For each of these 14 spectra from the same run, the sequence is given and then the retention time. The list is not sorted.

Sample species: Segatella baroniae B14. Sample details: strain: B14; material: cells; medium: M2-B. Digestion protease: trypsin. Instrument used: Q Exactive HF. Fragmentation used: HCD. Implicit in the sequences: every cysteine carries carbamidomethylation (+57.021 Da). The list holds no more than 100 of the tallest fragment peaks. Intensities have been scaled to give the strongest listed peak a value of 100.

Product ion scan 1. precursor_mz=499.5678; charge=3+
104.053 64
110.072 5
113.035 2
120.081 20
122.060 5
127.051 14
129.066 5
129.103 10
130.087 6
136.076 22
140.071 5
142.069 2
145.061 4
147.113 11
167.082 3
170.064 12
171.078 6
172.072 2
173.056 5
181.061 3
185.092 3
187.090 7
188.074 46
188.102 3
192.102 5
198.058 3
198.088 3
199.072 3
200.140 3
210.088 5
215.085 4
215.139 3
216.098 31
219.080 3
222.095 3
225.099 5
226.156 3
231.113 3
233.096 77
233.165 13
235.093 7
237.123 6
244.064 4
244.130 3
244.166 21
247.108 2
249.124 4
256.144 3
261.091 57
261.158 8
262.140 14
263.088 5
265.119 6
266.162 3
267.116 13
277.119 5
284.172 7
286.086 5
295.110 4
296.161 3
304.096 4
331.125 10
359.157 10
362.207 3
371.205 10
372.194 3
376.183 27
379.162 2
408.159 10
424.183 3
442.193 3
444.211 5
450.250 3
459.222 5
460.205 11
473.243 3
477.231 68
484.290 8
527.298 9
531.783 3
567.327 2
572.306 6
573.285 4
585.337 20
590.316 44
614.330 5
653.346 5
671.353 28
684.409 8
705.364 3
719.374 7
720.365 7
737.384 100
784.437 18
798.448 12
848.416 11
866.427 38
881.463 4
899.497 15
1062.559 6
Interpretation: GDMMYTNVTLSHK [99%]
Matched peaks:
mz,ion
147.113,y1 +K
284.172,y2 +H
371.205,y3 +S
484.290,y4 +L
585.337,y5 +T
684.409,y6 +V
798.448,y7 +N
899.497,y8 +T
450.250,y8++
1062.559,y9 +Y
531.783,y9++
173.056,b2 +GD
304.096,b3 +M
129.103,y1-H2O
130.087,y1-NH3
266.162,y2-H2O
567.327,y5-H2O
286.086,b3-H2O
145.061,a2
104.053,imm(M)
110.072,imm(H)
136.076,imm(Y)
Another precursor seems to contribute: MEFLTNDK/2 at m/z 499.24, with b2 261.091, y2 262.140, y3 376.183, b3 408.159, y4 477.231, y5 590.316, y6 737.384, y7 866.427
Eluted at 50.6 min

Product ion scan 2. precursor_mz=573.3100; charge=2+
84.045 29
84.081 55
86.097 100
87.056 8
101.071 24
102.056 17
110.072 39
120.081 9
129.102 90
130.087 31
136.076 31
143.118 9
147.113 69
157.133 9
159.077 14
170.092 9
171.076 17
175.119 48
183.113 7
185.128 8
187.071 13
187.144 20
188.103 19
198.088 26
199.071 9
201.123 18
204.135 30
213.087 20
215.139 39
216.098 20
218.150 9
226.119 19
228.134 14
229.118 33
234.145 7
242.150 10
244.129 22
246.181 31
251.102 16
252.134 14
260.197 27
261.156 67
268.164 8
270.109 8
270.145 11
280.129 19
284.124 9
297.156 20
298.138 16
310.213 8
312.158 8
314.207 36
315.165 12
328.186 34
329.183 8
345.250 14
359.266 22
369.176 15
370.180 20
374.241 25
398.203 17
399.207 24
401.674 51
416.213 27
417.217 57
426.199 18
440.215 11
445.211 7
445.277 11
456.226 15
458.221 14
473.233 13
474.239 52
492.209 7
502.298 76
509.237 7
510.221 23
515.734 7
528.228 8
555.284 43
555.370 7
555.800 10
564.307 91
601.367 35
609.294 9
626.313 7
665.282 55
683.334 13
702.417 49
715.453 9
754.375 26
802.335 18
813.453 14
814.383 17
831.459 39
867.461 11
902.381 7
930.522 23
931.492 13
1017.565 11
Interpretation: QSVETVGAINK [99%]
Matched peaks:
mz,ion
147.113,y1 +K
261.156,y2 +N
374.241,y3 +I
445.277,y4 +A
502.298,y5 +G
601.367,y6 +V
702.417,y7 +T
831.459,y8 +E
930.522,y9 +V
1017.565,y10 +S
216.098,b2 +QS
315.165,b3 +V
129.102,y1-H2O
130.087,y1-NH3
244.129,y2-NH3
813.453,y8-H2O
198.088,b2-H2O
199.071,b2-NH3
297.156,b3-H2O
298.138,b3-NH3
426.199,b4-H2O
528.228,b5-NH3
626.313,b6-H2O
683.334,b7-H2O
754.375,b8-H2O
867.461,b9-H2O
101.071,a1
188.103,a2
564.307,precursor-H2O++
228.134,internal VGA
242.150,internal GAI
329.183,internal TVGA
84.045,imm(E-H2O)
84.081,imm(K-NH3)
86.097,imm(L/I)
87.056,imm(N)
102.056,imm(E)
Eluted at 38.3 min

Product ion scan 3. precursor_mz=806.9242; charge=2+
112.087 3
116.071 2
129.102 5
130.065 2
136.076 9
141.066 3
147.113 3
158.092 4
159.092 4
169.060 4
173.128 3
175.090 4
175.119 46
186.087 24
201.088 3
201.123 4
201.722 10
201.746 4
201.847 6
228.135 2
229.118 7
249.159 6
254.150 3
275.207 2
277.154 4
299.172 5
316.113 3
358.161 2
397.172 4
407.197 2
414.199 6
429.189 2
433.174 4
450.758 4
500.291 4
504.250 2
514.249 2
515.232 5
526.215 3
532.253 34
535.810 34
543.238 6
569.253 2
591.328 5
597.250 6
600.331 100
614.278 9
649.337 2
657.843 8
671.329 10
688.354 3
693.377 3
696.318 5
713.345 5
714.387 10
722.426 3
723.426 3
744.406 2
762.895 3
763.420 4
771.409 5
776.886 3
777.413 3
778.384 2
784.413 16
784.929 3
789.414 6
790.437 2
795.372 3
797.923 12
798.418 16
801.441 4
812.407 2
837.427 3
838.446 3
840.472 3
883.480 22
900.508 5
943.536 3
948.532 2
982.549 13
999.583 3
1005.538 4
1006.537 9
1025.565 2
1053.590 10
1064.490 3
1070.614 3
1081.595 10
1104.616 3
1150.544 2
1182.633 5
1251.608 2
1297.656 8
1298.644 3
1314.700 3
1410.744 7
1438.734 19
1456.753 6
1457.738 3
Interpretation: ANLDEAVVLRPMER [99%]
Matched peaks:
mz,ion
175.119,y1 +R
532.253,y4 +PME
688.354,y5 +R
801.441,y6 +L
900.508,y7 +V
450.758,y7++
999.583,y8 +V
500.291,y8++
1070.614,y9 +A
535.810,y9++
600.331,y10++ +E
657.843,y11++ +D
714.387,y12++ +L
771.409,y13++ +N
186.087,b2 +AN
299.172,b3 +L
414.199,b4 +D
543.238,b5 +E
614.278,b6 +A
713.345,b7 +V
812.407,b8 +V
1081.595,b10 +LR
1438.734,b13 +PME
514.249,y4-H2O
515.232,y4-NH3
671.329,y5-NH3
784.413,y6-NH3
883.480,y7-NH3
982.549,y8-NH3
1053.590,y9-NH3
1182.633,y10-NH3
591.328,y10-H2O++
1297.656,y11-NH3
649.337,y11-NH3++
1410.744,y12-NH3
762.895,y13-NH3++
169.060,b2-NH3
397.172,b4-NH3
526.215,b5-NH3
597.250,b6-NH3
696.318,b7-NH3
158.092,a2
797.923,precursor-H2O++
798.418,precursor-NH3++
201.088,internal EA
201.123,internal LD-CO
228.135,internal NL
229.118,internal LD
316.113,internal DEA
358.161,internal LDE
112.087,imm(R-NH3)
Eluted at 59.1 min

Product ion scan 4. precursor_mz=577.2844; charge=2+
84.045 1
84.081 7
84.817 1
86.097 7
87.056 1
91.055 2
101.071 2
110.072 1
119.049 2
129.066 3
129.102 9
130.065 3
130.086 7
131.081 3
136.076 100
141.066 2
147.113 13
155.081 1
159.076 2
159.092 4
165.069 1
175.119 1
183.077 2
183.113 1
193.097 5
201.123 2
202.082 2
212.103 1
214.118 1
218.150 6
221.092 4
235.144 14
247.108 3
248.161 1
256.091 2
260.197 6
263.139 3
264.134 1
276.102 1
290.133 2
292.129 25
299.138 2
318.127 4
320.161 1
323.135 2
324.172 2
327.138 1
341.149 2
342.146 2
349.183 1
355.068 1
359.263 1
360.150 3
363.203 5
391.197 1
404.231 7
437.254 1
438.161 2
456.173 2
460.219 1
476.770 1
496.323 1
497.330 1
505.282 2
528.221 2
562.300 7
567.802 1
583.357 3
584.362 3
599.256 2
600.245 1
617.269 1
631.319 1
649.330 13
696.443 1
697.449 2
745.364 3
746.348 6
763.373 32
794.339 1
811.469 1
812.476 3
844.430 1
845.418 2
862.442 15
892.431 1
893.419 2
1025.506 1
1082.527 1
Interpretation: AGYVNSGTWAK [99%]
Matched peaks:
mz,ion
147.113,y1 +K
218.150,y2 +A
404.231,y3 +W
505.282,y4 +T
562.300,y5 +G
649.330,y6 +S
763.373,y7 +N
862.442,y8 +V
1025.506,y9 +Y
1082.527,y10 +G
129.066,b2 +AG
292.129,b3 +Y
391.197,b4 +V
129.102,y1-H2O
130.086,y1-NH3
201.123,y2-NH3
631.319,y6-H2O
745.364,y7-H2O
746.348,y7-NH3
844.430,y8-H2O
845.418,y8-NH3
101.071,a2
264.134,a3
363.203,a4
131.081,internal GT-CO
141.066,internal GT-H2O
159.076,internal GT
193.097,internal GY-CO
202.082,internal NS
214.118,internal VN
221.092,internal GY
235.144,internal YV-CO
263.139,internal YV
320.161,internal GYV
360.150,internal NSGT
84.081,imm(K-NH3)
87.056,imm(N)
136.076,imm(Y)
159.092,imm(W)
Eluted at 45.0 min

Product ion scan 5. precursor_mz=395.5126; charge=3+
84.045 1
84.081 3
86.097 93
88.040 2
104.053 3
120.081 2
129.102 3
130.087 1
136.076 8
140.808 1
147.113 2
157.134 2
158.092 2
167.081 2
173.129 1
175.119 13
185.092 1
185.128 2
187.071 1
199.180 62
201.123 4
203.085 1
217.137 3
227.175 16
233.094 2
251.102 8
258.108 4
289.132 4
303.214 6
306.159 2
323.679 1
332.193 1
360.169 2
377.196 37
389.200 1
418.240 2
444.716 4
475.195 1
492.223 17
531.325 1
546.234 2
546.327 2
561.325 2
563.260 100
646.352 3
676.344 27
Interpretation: DYEMDLDKR [99%]
Matched peaks:
mz,ion
175.119,y1 +R
303.214,y2 +K
418.240,y3 +D
531.325,y4 +L
646.352,y5 +D
323.679,y5++
389.200,y6++ +M
158.092,y1-NH3
444.716,y7-H2O++
88.040,a1
251.102,a2
84.045,imm(E-H2O)
84.081,imm(K-NH3)
86.097,imm(L/I)
104.053,imm(M)
136.076,imm(Y)
Another precursor seems to contribute: LLADAMR/2 at m/z 395.22, with b2 227.175, y2 306.159, y3 377.196, y4 492.223, y5 563.260, y6 676.344
Eluted at 44.1 min

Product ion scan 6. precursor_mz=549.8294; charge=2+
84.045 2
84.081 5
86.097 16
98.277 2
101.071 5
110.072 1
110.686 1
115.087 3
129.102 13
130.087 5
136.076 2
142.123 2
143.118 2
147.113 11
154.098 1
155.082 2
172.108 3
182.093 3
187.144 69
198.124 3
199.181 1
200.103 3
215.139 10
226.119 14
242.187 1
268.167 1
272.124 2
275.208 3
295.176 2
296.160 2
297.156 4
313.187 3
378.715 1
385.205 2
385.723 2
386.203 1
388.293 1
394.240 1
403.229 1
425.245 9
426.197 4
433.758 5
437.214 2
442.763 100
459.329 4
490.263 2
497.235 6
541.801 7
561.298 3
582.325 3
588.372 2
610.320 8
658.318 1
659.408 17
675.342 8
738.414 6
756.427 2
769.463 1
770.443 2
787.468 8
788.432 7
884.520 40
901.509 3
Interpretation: TIPQAEALKK [99%]
Matched peaks:
mz,ion
147.113,y1 +K
275.208,y2 +K
388.293,y3 +L
459.329,y4 +A
588.372,y5 +E
659.408,y6 +A
787.468,y7 +Q
394.240,y7++
884.520,y8 +P
442.763,y8++
215.139,b2 +TI
129.102,y1-H2O
130.087,y1-NH3
769.463,y7-H2O
770.443,y7-NH3
385.723,y7-NH3++
433.758,y8-H2O++
187.144,a2
172.108,internal QA-CO
198.124,internal PQ-CO
200.103,internal QA
226.119,internal PQ
242.187,internal LK
272.124,internal AEA
297.156,internal PQA
426.197,internal PQAE
497.235,internal PQAEA
610.320,internal PQAEAL
84.045,imm(E-H2O)
84.081,imm(K-NH3)
86.097,imm(L/I)
101.071,imm(Q)
Eluted at 35.6 min

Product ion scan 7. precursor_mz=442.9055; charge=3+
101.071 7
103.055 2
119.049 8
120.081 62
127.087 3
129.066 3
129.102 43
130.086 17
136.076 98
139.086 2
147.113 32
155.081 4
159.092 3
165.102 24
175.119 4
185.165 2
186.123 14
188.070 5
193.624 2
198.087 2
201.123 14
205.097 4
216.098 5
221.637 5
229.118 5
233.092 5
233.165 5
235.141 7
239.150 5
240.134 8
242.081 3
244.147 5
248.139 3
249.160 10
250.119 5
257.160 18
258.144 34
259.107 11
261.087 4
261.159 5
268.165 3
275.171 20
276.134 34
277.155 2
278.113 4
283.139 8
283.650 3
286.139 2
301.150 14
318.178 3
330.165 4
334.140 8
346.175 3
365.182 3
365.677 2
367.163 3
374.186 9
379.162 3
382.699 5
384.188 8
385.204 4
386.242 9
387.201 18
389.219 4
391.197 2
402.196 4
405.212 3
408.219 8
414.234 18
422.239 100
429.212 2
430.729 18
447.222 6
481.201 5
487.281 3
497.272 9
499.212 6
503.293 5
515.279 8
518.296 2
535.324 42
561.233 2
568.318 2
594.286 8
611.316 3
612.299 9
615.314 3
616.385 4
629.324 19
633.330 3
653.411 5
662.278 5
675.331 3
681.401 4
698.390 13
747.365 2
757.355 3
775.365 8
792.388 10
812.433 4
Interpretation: GKDITNYIFQK [99%]
Matched peaks:
mz,ion
147.113,y1 +K
275.171,y2 +Q
422.239,y3 +F
535.324,y4 +I
268.165,y4++
698.390,y5 +Y
812.433,y6 +N
186.123,b2 +GK
301.150,b3 +D
414.234,b4 +I
515.279,b5 +T
258.144,b5++
629.324,b6 +N
792.388,b7 +Y
129.102,y1-H2O
130.086,y1-NH3
257.160,y2-H2O
405.212,y3-NH3
518.296,y4-NH3
283.139,b3-H2O
497.272,b5-H2O
611.316,b6-H2O
612.299,b6-NH3
775.365,b7-NH3
386.242,a4
198.087,internal TN-H2O
201.123,internal DI-CO
216.098,internal TN
229.118,internal DI
233.165,internal IF-CO
248.139,internal FQ-CO
249.160,internal YI-CO
250.119,internal NY-CO
261.159,internal IF
276.134,internal FQ
277.155,internal YI
278.113,internal NY
330.165,internal DIT
379.162,internal TNY
389.219,internal IFQ
391.197,internal NYI
101.071,imm(Q)
120.081,imm(F)
136.076,imm(Y)
Eluted at 57.2 min

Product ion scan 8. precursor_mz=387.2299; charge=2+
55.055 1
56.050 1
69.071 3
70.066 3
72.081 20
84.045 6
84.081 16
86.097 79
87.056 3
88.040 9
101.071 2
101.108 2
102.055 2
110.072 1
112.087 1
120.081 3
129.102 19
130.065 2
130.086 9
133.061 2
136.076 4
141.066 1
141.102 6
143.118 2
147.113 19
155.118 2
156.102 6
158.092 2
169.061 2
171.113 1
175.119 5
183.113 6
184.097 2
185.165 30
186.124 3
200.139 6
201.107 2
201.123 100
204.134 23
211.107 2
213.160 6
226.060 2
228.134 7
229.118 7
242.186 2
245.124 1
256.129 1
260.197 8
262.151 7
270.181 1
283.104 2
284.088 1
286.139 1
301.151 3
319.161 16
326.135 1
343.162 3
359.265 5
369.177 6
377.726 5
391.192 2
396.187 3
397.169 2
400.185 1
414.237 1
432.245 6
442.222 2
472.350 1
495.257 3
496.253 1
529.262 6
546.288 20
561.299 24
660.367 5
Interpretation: IVGIESR [99%]
Matched peaks:
mz,ion
175.119,y1 +R
262.151,y2 +S
391.192,y3 +E
561.299,y5 +GI
660.367,y6 +V
213.160,b2 +IV
270.181,b3 +G
158.092,y1-NH3
245.124,y2-NH3
185.165,a2
242.186,a3
72.081,imm(V)
84.045,imm(E-H2O)
86.097,imm(L/I)
102.055,imm(E)
112.087,imm(R-NH3)
Eluted at 38.2 min

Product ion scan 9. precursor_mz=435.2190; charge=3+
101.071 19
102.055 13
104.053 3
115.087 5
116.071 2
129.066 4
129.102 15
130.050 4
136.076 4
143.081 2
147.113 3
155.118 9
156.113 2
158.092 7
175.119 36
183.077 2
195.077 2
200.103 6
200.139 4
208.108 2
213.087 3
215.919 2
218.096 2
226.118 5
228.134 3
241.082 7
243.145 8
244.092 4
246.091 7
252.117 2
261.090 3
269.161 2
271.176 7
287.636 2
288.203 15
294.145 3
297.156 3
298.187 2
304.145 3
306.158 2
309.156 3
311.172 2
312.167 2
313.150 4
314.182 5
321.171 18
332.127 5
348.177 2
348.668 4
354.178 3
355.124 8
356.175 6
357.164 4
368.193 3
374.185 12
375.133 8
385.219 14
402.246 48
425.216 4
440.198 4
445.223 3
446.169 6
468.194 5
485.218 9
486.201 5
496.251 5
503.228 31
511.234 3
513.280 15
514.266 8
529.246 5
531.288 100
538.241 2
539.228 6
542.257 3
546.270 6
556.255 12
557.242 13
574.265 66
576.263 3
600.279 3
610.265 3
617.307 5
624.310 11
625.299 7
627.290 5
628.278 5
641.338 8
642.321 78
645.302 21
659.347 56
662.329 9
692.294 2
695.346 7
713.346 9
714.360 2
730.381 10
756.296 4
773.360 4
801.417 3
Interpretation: KNMEAAQENLR [99%]
Matched peaks:
mz,ion
175.119,y1 +R
288.203,y2 +L
402.246,y3 +N
531.288,y4 +E
659.347,y5 +Q
730.381,y6 +A
801.417,y7 +A
243.145,b2 +KN
374.185,b3 +M
503.228,b4 +E
252.117,b4++
574.265,b5 +A
287.636,b5++
645.302,b6 +A
773.360,b7 +Q
158.092,y1-NH3
271.176,y2-NH3
385.219,y3-NH3
513.280,y4-H2O
514.266,y4-NH3
641.338,y5-H2O
642.321,y5-NH3
321.171,y5-H2O++
226.118,b2-NH3
356.175,b3-H2O
485.218,b4-H2O
486.201,b4-NH3
556.255,b5-H2O
557.242,b5-NH3
627.290,b6-H2O
628.278,b6-NH3
546.270,a5
617.307,a6
115.087,internal AA-CO
143.081,internal AA
200.103,internal AQ
200.139,internal NL-CO
218.096,internal NM-CO
228.134,internal NL
244.092,internal EN
246.091,internal NM
261.090,internal ME
332.127,internal MEA
375.133,internal NME
446.169,internal NMEA
101.071,imm(Q)
102.055,imm(E)
104.053,imm(M)
Eluted at 30.1 min

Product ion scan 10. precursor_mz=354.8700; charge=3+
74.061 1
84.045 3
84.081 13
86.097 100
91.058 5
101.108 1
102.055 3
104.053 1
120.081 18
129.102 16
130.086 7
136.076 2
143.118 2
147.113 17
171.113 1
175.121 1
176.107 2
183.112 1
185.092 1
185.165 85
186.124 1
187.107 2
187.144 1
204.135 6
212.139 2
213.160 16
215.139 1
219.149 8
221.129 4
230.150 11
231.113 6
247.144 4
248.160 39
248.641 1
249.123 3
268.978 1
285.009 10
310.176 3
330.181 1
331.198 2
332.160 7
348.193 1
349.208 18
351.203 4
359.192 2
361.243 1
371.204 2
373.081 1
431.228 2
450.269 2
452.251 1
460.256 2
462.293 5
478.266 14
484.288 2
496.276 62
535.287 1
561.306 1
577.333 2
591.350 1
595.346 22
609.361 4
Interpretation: KQGGIEVFGK [99%]
Matched peaks:
mz,ion
147.113,y1 +K
74.061,y1++
204.135,y2 +G
351.203,y3 +F
176.107,y3++
450.269,y4 +V
371.204,b4
484.288,b5 +I
129.102,y1-H2O
130.086,y1-NH3
186.124,y2-H2O
187.107,y2-NH3
561.306,y5-H2O
120.081,b2-H2O++
348.193,b7-NH3++
101.108,a1
84.045,imm(E-H2O)
84.081,imm(K-NH3)
86.097,imm(L/I)
102.055,imm(E)
Eluted at 43.5 min

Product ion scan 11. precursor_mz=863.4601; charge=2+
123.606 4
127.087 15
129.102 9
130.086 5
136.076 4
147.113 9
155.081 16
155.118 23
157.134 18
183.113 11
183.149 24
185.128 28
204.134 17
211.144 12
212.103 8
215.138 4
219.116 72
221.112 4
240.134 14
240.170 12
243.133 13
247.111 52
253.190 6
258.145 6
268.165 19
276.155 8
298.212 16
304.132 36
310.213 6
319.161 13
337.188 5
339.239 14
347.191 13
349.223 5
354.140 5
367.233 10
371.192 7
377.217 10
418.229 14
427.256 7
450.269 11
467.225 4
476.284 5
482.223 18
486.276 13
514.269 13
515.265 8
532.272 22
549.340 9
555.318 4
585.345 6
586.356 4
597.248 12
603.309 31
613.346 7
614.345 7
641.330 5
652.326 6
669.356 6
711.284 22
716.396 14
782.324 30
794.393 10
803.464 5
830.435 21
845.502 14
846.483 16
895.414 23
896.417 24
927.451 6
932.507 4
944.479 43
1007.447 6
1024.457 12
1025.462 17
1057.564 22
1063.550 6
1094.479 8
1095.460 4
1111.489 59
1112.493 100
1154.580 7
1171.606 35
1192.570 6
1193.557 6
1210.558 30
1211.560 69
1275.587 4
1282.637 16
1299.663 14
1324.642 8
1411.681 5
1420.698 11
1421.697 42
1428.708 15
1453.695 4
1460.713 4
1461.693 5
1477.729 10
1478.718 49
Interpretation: ALLEQNLNNLANAAEK [99%]
Matched peaks:
mz,ion
147.113,y1 +K
276.155,y2 +E
347.191,y3 +A
418.229,y4 +A
532.272,y5 +N
603.309,y6 +A
716.396,y7 +L
830.435,y8 +N
944.479,y9 +N
1057.564,y10 +L
1171.606,y11 +N
1299.663,y12 +Q
1428.708,y13 +E
185.128,b2 +AL
298.212,b3 +L
427.256,b4 +E
555.318,b5 +Q
669.356,b6 +N
129.102,y1-H2O
130.086,y1-NH3
258.145,y2-H2O
927.451,y9-NH3
1154.580,y11-NH3
1282.637,y12-NH3
641.330,y12-H2O++
1411.681,y13-NH3
652.326,b6-NH3
157.134,a2
371.192,internal LEQ
Another precursor seems to contribute: M(ox)VGPIVSELANDYDGK/2 at m/z 862.41, with y2 204.134, b2 247.111, b3 304.132, y3 319.161, y4 482.223, b5 514.269, y5 597.248, y8 895.414, y9 1024.457, y10 1111.489, y11 1210.558, y13 1420.698
Eluted at 65.5 min

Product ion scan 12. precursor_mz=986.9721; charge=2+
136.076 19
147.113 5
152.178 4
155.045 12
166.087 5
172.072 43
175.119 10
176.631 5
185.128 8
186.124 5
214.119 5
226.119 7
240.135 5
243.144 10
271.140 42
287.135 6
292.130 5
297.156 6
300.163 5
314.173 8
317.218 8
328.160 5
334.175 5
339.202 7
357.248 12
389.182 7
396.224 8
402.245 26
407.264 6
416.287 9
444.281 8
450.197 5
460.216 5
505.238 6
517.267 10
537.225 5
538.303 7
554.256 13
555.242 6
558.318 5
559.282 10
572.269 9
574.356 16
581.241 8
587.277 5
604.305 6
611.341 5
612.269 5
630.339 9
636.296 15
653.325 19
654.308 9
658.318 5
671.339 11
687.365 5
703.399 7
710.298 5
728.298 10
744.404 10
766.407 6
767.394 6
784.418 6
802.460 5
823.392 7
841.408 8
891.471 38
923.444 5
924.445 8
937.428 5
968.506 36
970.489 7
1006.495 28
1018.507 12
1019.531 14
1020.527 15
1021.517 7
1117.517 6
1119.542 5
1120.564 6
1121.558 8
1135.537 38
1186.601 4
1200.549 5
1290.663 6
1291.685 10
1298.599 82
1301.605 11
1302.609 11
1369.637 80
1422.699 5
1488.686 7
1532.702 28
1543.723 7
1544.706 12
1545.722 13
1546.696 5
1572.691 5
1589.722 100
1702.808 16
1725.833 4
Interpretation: GNVIGYAYEDFNLDNIR [99%]
Matched peaks:
mz,ion
175.119,y1 +R
402.245,y3 +NI
517.267,y4 +D
744.404,y6 +NL
891.471,y7 +F
1006.495,y8 +D
1135.537,y9 +E
1298.599,y10 +Y
1369.637,y11 +A
1532.702,y12 +Y
1589.722,y13 +G
1702.808,y14 +I
172.072,b2 +GN
271.140,b3 +V
604.305,b6 +IGY
1117.517,y9-H2O
1572.691,y13-NH3
155.045,b2-NH3
587.277,b6-NH3
658.318,b7-NH3
243.144,a3
186.124,internal NV-CO
214.119,internal NV
292.130,internal GYA
334.175,internal IGY
136.076,imm(Y)
Eluted at 77.2 min

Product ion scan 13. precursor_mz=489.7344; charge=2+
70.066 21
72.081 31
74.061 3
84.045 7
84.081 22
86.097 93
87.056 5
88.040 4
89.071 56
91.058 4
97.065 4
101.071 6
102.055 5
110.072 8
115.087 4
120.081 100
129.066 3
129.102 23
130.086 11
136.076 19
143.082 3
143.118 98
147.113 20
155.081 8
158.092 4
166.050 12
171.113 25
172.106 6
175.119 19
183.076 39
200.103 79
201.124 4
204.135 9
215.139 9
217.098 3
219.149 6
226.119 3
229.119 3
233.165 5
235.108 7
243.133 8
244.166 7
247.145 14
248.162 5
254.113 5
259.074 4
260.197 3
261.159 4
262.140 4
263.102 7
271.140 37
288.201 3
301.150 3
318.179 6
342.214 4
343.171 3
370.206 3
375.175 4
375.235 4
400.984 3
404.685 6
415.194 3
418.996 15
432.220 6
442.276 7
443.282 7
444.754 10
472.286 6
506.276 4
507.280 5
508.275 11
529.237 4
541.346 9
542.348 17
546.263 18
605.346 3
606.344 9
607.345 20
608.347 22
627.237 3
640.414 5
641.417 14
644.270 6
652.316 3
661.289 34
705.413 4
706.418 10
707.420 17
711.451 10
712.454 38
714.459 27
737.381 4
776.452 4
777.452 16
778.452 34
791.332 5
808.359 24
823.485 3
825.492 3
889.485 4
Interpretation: GLFDNNNGK [99%]
Matched peaks:
mz,ion
147.113,y1 +K
204.135,y2 +G
432.220,y4 +NN
546.263,y5 +N
808.359,y7 +FD
404.685,y7++
171.113,b2 +GL
318.179,b3 +F
661.289,b6 +DNN
129.102,y1-H2O
130.086,y1-NH3
301.150,y3-NH3
791.332,y7-NH3
415.194,b4-H2O
529.237,b5-H2O
644.270,b6-NH3
143.118,a2
84.081,imm(K-NH3)
86.097,imm(L/I)
87.056,imm(N)
88.040,imm(D)
120.081,imm(F)
Eluted at 42.1 min

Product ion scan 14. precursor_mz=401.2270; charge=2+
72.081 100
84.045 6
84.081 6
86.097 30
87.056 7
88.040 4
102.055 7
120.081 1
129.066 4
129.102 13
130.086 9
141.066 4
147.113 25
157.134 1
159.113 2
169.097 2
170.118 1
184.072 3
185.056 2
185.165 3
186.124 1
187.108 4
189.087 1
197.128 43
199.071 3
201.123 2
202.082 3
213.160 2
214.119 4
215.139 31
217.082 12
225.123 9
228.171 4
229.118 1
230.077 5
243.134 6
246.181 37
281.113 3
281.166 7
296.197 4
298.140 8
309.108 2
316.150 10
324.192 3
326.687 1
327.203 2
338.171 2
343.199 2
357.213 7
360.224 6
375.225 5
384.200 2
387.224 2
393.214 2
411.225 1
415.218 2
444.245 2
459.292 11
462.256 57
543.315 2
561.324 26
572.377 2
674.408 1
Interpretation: NDIVNVK [99%]
Matched peaks:
mz,ion
147.113,y1 +K
246.181,y2 +V
360.224,y3 +N
459.292,y4 +V
572.377,y5 +I
230.077,b2 +ND
129.102,y1-H2O
130.086,y1-NH3
228.171,y2-H2O
343.199,y3-NH3
87.056,a1
202.082,a2
185.165,internal IV-CO
186.124,internal VN-CO
201.123,internal DI-CO
213.160,internal IV
214.119,internal VN
229.118,internal DI
327.203,internal IVN
72.081,imm(V)
84.081,imm(K-NH3)
86.097,imm(L/I)
88.040,imm(D)
Eluted at 36.1 min